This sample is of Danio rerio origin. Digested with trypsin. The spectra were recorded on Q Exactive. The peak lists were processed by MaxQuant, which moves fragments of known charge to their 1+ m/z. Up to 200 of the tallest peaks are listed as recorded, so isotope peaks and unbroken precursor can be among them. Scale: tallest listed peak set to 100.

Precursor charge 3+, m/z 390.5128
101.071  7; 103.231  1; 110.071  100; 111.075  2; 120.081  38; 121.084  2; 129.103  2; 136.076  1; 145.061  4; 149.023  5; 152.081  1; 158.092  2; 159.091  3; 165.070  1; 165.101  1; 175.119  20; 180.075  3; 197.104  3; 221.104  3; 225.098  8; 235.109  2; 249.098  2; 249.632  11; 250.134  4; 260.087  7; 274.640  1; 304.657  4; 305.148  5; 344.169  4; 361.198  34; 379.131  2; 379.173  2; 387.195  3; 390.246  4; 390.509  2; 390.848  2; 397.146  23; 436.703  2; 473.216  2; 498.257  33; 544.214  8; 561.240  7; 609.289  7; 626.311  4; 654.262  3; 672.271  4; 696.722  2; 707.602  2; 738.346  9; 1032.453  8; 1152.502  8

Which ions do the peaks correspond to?
175.119 (y1) | 361.198 (y2) | 498.257 (y3) | 249.632 (y3++) | 626.311 (y4) | 387.195 (y5++) | 473.216 (y7++) | 225.098 (b2) | 397.146 (b4) | 544.214 (b5) | 672.271 (b6) | 158.092 (y1-NH3) | 344.169 (y2-NH3) | 609.289 (y4-NH3) | 305.148 (y4-NH3++) | 654.262 (b6-H2O) | 197.104 (a2) | 390.509 (prec+++) | 145.061 (SG internal) | 260.087 (SGD internal) | 101.071 (immonium Q) | 110.071 (immonium H) | 120.081 (immonium F) | 159.091 (immonium W) | 111.075 (immonium H iso1) | 121.084 (immonium F iso1) | 250.134 (y3++ iso1)

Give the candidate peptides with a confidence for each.
1) HSGDFQHWR (prob. 99%)

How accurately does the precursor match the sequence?
theoretical_mz=390.5127; error=+0.3 ppm.

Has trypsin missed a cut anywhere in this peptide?
Count: 0.

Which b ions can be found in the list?
b2, b4, b5 and b6.